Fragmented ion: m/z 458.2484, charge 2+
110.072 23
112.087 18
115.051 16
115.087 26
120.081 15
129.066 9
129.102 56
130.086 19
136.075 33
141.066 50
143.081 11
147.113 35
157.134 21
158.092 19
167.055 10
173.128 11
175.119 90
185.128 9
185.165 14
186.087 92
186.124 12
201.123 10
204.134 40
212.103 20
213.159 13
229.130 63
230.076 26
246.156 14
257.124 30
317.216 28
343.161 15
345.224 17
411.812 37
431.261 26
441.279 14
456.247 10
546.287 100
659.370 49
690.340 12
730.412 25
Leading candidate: GGAAIDNLGK, probability 0.99
Modifications: none
Formula: C38H66N12O14
Calculated mass: 914.4821 Da
Explained intensity: 65%
Residues whose order the peaks leave open: none
Ion assignments:
147.113 y1
204.134 y2
317.216 y3
431.261 y4
546.287 y5
659.370 y6
730.412 y7
115.051 b2
186.087 b3
257.124 b4
129.102 y1-H2O
130.086 y1-NH3
186.124 y2-H2O
158.092 a3
229.130 a4
115.087 int AA-CO
129.066 int GA
143.081 int AA
157.134 int AI-CO
185.128 int AI
230.076 int DN
343.161 int IDN
456.247 int IDNL

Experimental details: Proteins were digested with trypsin. The instrument in this experiment was Q Exactive; ions were fragmented by HCD.